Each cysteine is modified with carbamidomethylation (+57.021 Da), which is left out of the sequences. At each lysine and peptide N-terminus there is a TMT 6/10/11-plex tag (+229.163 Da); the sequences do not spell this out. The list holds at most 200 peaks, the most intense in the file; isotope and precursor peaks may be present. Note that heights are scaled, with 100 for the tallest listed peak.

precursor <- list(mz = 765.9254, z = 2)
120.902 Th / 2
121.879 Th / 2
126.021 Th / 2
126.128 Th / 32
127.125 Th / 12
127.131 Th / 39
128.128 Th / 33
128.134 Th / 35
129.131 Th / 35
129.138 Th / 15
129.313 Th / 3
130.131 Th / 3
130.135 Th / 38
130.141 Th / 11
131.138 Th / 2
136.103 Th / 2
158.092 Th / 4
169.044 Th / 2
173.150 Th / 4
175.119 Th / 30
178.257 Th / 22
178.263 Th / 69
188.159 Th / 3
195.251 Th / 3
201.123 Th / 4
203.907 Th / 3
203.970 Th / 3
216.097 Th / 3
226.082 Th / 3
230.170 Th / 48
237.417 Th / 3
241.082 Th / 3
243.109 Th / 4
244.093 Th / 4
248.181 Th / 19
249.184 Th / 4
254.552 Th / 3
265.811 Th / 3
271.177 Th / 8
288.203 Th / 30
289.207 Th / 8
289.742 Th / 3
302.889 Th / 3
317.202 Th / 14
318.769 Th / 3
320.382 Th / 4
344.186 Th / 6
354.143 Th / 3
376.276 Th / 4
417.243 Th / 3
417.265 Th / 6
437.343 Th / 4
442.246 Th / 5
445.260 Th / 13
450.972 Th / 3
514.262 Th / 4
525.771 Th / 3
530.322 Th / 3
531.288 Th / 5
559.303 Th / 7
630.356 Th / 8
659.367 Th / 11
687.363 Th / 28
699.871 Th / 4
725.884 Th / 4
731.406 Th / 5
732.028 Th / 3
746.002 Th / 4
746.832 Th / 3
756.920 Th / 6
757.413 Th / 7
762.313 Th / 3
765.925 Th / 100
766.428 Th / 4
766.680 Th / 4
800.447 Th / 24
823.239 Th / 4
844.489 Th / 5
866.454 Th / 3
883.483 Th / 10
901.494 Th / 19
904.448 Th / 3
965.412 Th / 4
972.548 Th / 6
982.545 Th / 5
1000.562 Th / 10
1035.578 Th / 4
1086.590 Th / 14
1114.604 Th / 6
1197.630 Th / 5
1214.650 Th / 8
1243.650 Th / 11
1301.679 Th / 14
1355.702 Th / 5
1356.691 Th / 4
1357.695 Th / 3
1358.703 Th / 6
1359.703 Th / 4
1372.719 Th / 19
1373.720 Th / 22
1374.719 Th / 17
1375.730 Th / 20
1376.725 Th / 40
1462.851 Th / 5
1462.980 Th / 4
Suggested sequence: SQNQLTVNELR
Assignment confidence: 0.99
Competing matches: none in contention
PTMs: only the fixed ones | Theoretical neutral mass: 1529.8365 Da | Bonds covered: 10 of 10
Fragment assignments:
tag reporter	126.128
tag reporter	127.125
tag reporter	127.131
tag reporter	128.128
tag reporter	128.134
tag reporter	129.131
tag reporter	129.138
tag reporter	130.131
tag reporter	130.135
tag reporter	130.141
tag reporter	131.138
y1-NH3	158.092
y1	175.119
int(TV)	201.123
int(NE-CO)	216.097
int(NE-H2O)	226.082
intact tag	230.170
int(QN)	243.109
int(NE)	244.093
y2-NH3	271.177
y2	288.203
y2 M+1	289.207
b1	317.202
y3	417.243
a2	417.265
b2	445.260
y4-NH3	514.262
y4	531.288
b3	559.303
y5	630.356
a4	659.367
b4	687.363
y6	731.406
prec-H2O++	756.920
prec-NH3++	757.413
prec++	765.925
prec++ M+1	766.428
b5	800.447
y7	844.489
b6-H2O	883.483
b6	901.494
y8	972.548
b7-H2O	982.545
b7	1000.562
y9	1086.590
b8	1114.604
y10-NH3	1197.630
y10	1214.650
b9	1243.650

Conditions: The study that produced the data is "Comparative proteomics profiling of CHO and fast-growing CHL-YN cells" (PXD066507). The sample analysed here came from Cricetulus griseus. Experimental condition: tmt channels: CHO-K1-IgG cells, CHL-YN-IgG cells, lung tissue (triplicates); fraction: 23. The digestion used trypsin. Instrument and fragmentation method: Orbitrap Fusion Lumos, HCD.